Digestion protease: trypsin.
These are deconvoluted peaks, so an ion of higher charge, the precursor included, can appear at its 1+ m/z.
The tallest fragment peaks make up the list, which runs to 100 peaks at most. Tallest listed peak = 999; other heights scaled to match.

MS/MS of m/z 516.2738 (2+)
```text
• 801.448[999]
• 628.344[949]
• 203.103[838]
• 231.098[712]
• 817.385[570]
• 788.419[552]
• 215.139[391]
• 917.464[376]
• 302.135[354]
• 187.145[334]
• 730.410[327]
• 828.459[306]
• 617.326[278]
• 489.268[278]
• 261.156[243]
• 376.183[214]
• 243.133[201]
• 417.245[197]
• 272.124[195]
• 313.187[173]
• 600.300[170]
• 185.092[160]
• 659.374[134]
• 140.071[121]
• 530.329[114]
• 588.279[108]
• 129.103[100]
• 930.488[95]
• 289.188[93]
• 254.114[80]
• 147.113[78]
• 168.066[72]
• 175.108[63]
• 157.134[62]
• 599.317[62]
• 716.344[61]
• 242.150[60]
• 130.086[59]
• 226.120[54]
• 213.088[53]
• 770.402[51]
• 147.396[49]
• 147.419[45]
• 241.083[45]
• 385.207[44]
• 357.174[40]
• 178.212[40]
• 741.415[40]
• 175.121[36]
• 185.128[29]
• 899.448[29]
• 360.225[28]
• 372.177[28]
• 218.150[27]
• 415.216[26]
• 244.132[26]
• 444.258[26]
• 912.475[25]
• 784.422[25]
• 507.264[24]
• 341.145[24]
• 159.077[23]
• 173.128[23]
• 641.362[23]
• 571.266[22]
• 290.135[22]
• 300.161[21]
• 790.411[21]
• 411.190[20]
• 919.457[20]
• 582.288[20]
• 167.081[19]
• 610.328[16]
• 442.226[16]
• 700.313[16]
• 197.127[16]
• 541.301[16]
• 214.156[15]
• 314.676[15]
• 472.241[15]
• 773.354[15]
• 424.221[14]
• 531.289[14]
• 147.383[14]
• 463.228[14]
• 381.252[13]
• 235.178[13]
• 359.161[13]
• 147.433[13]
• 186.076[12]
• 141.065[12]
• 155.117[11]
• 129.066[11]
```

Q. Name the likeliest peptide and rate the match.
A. TEALQIDNK
Posterior probability: 99%
Also possible: nothing close

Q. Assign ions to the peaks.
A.
- y1-H2O, 129.10
- y1-NH3, 130.09
- y1, 147.11
- internal AL-CO, 157.13
- internal AL, 185.13
- a2, 203.10
- b2-H2O, 213.09
- internal LQ-CO, 214.16
- b2, 231.10
- internal LQ, 242.15
- y2-NH3, 244.13
- y2, 261.16
- y5-H2O 2+, 300.16
- b3, 302.14
- internal ALQ, 313.19
- internal QID, 357.17
- y3-NH3, 359.16
- y3, 376.18
- b4, 415.22
- y4-NH3, 472.24
- y4, 489.27
- precursor-H2O 2+, 507.26
- y5-H2O, 599.32
- y5-NH3, 600.30
- y5, 617.33
- y6, 730.41
- y7-NH3, 784.42
- y7, 801.45
- y8-H2O, 912.48
- y8, 930.49

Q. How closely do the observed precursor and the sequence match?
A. Against the calculated m/z of 516.2720, the error is +3.4 ppm.